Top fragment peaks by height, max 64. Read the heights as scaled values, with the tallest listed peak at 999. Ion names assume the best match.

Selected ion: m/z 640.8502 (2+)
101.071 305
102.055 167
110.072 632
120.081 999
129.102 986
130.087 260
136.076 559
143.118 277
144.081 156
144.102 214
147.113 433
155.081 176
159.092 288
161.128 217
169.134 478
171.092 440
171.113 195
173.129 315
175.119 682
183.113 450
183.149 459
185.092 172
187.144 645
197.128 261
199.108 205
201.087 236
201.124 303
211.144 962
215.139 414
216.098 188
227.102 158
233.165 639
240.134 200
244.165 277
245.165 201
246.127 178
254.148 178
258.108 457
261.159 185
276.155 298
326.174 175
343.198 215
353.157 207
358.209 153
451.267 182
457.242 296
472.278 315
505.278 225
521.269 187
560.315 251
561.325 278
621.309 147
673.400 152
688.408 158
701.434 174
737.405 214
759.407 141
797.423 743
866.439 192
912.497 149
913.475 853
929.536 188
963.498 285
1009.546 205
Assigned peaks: 147.113 [y1], 244.165 [y2], 358.209 [y3], 521.269 [y4], 963.498 [y8], 261.159 [b2], 129.102 [y1-18], 130.087 [y1-17], 233.165 [a2], 102.055 [imm E], 120.081 [imm F], 136.076 [imm Y]
Hits:
* IFGTELVYNPK (confidence 90%)
* AEGLLPPMPVEK (confidence 5%)
Formula: C61H93N13O17; Bonds covered: 6 of 10; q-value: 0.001; Protein's organism: Neurospora crassa

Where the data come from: Source organism: Neurospora crassa. Protein digestion was performed with trypsin. Measured on Q Exactive.